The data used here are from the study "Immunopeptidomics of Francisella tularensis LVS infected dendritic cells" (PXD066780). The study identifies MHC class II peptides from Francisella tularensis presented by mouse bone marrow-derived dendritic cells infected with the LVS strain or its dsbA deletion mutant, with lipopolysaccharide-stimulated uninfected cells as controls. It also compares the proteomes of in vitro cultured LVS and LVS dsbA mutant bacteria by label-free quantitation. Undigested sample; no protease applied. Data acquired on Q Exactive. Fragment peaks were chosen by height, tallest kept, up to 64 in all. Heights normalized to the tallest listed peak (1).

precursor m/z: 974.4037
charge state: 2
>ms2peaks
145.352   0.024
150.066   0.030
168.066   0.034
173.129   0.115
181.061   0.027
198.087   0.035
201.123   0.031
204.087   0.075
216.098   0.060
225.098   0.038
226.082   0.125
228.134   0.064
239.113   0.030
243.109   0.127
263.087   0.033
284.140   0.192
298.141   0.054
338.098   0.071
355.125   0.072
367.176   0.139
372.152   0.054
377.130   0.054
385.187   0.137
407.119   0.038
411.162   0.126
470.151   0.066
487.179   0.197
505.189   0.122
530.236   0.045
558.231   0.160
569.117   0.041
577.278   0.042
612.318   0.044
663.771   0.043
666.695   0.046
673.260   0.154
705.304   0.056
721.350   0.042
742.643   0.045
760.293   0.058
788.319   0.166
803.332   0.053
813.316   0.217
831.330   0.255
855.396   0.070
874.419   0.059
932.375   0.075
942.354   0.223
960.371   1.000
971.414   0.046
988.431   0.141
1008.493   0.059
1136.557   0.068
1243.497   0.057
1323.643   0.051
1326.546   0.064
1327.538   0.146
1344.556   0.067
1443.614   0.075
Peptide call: GDTHFDSAEPWTVQNED (confident)
PTMs: none; Formula: C83H114N22O33; Calculated mass: 1946.7919 Da; Intensity explained: 74%; Backbone bonds with an ion: 11 of 16; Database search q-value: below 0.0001; Protein match: Matrix metalloproteinase-14 (Mmp14, P53690); Protein's organism: Mus musculus
Interpreted peaks:
- b9, 960.371
- b8, 831.330
- b9-H2O, 942.354
- b8-H2O, 813.316
- y4-H2O, 487.179
- internal-PW, 284.140
- b5, 558.231
- b6, 673.260
- y8, 988.431
- internal-PWT-H2O, 367.176
- internal-PWT, 385.187
- internal-QN, 243.109
- b4, 411.162
- y4, 505.189
- internal-TV-CO, 173.129
- b13, 1443.614
- a9, 932.375
- b12, 1344.556
- b12-H2O, 1326.546
- internal-VQ, 228.134
- b7, 760.293
- b11, 1243.497
- y6, 705.304
- y3, 377.130
- internal-QNE, 372.152
- internal-AEP, 298.141
- a8, 803.332
- y8-NH3, 971.414
- a5, 530.236
- internal-PWTVQ, 612.318
- b12-H2O++, 663.771
- y2, 263.087
- internal-TV, 201.123
- internal-TH, 239.113